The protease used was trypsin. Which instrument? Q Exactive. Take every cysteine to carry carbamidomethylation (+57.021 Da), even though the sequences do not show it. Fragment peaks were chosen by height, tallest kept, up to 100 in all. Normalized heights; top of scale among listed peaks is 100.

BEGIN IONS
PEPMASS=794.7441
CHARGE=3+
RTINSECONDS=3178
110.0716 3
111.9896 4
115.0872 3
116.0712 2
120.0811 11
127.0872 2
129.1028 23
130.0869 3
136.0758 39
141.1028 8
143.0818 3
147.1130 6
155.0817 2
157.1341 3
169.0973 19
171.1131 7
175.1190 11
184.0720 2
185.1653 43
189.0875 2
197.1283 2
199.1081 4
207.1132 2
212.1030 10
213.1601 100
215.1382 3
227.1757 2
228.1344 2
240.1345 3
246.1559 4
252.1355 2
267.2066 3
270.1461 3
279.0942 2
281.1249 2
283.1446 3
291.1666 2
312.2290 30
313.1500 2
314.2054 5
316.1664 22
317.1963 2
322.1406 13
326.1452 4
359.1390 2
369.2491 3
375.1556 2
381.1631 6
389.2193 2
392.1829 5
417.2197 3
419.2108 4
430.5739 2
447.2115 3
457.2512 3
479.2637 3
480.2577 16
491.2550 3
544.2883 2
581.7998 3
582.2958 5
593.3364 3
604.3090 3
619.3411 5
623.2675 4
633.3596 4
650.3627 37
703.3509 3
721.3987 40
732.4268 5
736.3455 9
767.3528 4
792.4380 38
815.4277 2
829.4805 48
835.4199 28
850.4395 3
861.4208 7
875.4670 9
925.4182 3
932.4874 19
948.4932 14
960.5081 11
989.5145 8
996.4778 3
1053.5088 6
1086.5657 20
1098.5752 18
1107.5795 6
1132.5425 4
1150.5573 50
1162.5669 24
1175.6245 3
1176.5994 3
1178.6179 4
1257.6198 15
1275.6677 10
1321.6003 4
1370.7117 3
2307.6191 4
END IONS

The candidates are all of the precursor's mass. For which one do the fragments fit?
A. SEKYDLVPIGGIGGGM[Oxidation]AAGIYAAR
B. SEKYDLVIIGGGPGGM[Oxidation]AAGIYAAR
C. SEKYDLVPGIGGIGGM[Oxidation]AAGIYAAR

B, that is, SEKYDLVIIGGGPGGM[Oxidation]AAGIYAAR. For the b and y ions, the match counts are 14 for A, 17 for B and 14 for C.

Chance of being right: 99%
Labelled peaks:
y1	175.12
y2	246.16
y3	317.20
y4	480.26
y5	593.34
y6	650.36
y7	721.40
y8	792.44
y10	996.48
y11	1053.51
y12	1150.56
y13++	604.31
b5	623.27
b6	736.35
b7	835.42
b8	948.49
b11	1175.62
y9-CH4SO	875.47
y11-CH4SO	989.51
y12-CH4SO	1086.57
y16-CH4SO	1370.71
y18-NH3++	815.43
a2	189.09
internal-GGP	212.10
internal-IGG	228.13
internal-PGGM[Oxidation]	359.14
internal-YDL	392.18
Y immonium	136.08
Probably co-isolated: VLTPAFMPVGTAASVK [z=2] - y1 147.11, b2 213.16, b3 314.21, y7 633.36, y8 732.43, y9 829.48, y11 1107.58, y12 1178.62, y13 1275.67